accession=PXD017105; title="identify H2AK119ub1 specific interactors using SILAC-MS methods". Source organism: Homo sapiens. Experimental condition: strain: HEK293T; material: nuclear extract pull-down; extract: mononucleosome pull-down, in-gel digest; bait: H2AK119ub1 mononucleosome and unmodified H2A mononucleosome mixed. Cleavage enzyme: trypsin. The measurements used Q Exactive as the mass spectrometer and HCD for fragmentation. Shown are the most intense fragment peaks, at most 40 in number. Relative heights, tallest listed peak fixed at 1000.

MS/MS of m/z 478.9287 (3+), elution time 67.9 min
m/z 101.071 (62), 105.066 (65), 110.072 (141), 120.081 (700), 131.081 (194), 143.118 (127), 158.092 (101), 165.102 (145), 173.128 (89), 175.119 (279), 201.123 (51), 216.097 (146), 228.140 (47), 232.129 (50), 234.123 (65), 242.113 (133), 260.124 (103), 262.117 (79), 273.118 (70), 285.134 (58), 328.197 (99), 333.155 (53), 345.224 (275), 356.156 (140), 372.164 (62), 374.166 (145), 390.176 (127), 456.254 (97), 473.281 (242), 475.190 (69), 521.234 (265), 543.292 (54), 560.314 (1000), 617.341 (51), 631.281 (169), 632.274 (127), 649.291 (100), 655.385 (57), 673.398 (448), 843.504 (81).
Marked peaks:
* 560.314 = y5+
* 120.081 = imm(F)
* 673.398 = y6+
* 175.119 = y1+
* 345.224 = y3+
* 521.234 = b4+
* 473.281 = y4+
* 131.081 = a1+
* 631.281 = b6-H2O+
* 216.097 = int(TN)
* 374.166 = b3+
* 356.156 = b3-H2O+
* 242.113 = b2-H2O+
* 390.176 = int(NFAG)
* 260.124 = b2+
* 158.092 = y1-NH3+
* 649.291 = b6+
* 328.197 = y3-NH3+
* 456.254 = y4-NH3+
* 173.128 = int(LS-CO)
* 843.504 = y8+
* 262.117 = int(NF)
* 273.118 = int(SQG)
* 234.123 = int(NF-CO)
* 101.071 = imm(Q)
* 655.385 = y6-H2O+
* 543.292 = y5-NH3+
* 333.155 = int(NFA)
* 201.123 = int(LS)
* 232.129 = a2+
Rank 1: [Carbamidomethyl]-TTNFAGILSQGLR [0.75] or something else [0.25]
Observed mass: 1433.764 Da